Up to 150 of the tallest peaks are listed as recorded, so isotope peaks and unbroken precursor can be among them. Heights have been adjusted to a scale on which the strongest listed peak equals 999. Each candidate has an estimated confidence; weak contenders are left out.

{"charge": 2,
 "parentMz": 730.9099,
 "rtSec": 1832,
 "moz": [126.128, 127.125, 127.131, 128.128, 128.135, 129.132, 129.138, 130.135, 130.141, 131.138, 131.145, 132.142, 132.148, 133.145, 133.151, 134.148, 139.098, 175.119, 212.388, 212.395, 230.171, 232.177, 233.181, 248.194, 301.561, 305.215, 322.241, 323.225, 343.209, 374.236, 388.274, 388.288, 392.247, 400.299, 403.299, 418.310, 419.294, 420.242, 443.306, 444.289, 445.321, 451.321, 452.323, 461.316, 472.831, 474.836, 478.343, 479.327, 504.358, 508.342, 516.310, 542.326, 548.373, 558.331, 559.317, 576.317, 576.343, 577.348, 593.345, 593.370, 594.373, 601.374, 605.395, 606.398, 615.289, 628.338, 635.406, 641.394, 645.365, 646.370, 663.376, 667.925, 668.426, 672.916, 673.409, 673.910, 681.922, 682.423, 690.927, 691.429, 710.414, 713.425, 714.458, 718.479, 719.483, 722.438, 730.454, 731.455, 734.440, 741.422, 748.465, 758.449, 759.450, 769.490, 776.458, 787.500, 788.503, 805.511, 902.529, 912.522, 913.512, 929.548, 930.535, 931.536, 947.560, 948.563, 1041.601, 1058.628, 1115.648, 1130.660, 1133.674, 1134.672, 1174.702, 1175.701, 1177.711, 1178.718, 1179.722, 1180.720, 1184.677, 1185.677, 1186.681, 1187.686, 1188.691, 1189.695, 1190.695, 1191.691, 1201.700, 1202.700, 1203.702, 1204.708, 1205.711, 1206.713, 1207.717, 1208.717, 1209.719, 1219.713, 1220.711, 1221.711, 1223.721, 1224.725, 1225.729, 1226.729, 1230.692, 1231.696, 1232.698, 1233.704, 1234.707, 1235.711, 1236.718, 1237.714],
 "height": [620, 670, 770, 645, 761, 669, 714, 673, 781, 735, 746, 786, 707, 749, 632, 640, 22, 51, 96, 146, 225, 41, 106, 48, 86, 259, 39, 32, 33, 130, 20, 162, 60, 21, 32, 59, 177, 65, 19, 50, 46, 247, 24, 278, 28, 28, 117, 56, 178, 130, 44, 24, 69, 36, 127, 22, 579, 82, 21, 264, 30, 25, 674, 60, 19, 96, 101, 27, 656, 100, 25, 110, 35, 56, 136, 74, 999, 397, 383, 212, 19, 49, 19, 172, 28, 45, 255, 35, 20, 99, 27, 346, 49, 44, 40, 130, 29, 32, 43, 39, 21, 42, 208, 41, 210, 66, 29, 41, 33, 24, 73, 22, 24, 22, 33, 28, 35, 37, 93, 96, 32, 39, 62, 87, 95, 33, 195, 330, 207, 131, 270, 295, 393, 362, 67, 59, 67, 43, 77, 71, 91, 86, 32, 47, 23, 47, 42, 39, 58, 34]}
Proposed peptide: [TMTpro]-RDS[Phospho]LPGK[TMTpro]
Estimated probability: 99%
Alternatives: none close
Monoisotopic mass: 1459.8045 Da; Precursor mass error: +0.5 ppm; Backbone bonds with an ion: 6 of 6; Protein match: Kinesin-associated protein 3 (Kifap3, P70188)
Identified fragments: reporter 126.128 | reporter 127.125 | reporter 127.131 | reporter 128.128 | reporter 128.135 | reporter 129.132 | reporter 129.138 | reporter 130.135 | reporter 130.141 | reporter 131.138 | reporter 131.145 | reporter 132.142 | reporter 132.148 | reporter 133.145 | reporter 133.151 | reporter 134.148 | whole tag 305.215 | y1 451.321 | y1 M+1 452.323 | b1 461.316 | y2 508.342 | b2-H2O 558.331 | b2-NH3 559.317 | b2 576.343 | b2 M+1 577.348 | y3 605.395 | y3 M+1 606.398 | b3-H3PO4 645.365 | b3-H3PO4 M+1 646.370 | parent-H3PO4^2+ 681.922 | parent-H3PO4^2+ M+1 682.423 | y4 718.479 | y4 M+1 719.483 | b4-H3PO4 758.449 | b4-H3PO4 M+1 759.450 | y5-H3PO4 787.500 | y5-H3PO4 M+1 788.503 | y6-H3PO4 902.529 | b6-H3PO4 912.522

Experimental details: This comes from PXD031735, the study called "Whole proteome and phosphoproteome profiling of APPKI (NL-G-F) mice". The sample is from Mus musculus. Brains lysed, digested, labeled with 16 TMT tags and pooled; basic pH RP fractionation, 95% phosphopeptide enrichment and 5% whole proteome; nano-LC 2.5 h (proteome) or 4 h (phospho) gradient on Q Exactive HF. Conditions of this sample: material: brain. Protein digestion was performed with trypsin. Precursors were fragmented using HCD; instrument: Q Exactive HF.